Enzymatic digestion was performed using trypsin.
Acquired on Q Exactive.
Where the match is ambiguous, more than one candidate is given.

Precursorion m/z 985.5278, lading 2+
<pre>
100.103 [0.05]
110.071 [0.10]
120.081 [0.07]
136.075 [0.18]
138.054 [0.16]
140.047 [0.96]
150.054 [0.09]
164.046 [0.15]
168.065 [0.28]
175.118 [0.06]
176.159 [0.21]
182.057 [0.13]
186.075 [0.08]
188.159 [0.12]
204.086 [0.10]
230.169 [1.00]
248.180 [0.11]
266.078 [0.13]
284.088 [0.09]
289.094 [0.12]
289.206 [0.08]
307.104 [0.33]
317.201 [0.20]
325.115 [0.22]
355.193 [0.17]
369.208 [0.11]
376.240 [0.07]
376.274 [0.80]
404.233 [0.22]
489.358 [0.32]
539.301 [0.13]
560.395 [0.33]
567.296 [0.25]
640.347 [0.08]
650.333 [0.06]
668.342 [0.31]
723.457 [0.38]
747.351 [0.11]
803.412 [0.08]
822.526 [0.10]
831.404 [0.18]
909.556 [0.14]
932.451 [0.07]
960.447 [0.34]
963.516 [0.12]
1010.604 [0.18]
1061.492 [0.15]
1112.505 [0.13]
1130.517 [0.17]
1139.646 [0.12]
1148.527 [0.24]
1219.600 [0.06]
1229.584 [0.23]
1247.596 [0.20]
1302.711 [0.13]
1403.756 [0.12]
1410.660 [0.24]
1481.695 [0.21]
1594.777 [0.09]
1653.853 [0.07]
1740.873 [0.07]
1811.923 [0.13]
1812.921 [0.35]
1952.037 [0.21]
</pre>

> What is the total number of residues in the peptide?
The peptide has 13 residues.

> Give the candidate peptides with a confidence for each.
[+229.1629]-SSYTYETSVYAIK[+229.1629]
Assignment confidence: near certain, 99%

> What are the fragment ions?
- 136.075: immonium Y
- 230.169: tag ion
- 289.206: a1
- 317.201: b1
- 376.240: a2
- 376.274: y1
- 404.233: b2
- 489.358: y2
- 539.301: a3
- 560.395: y3
- 567.296: b3
- 640.347: a4
- 650.333: b4-H2O
- 668.342: b4
- 723.457: y4
- 803.412: a5
- 822.526: y5
- 831.404: b5
- 909.556: y6
- 932.451: a6
- 960.447: b6
- 1010.604: y7
- 1061.492: b7
- 1130.517: b8-H2O
- 1139.646: y8
- 1148.527: b8
- 1219.600: a9
- 1229.584: b9-H2O
- 1247.596: b9
- 1302.711: y9
- 1403.756: y10
- 1410.660: b10
- 1481.695: b11
- 1594.777: b12
- 1653.853: y12

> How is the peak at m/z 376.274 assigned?
Assignment for m/z 376.274: y1, i.e. the last residue (K), charge 1+.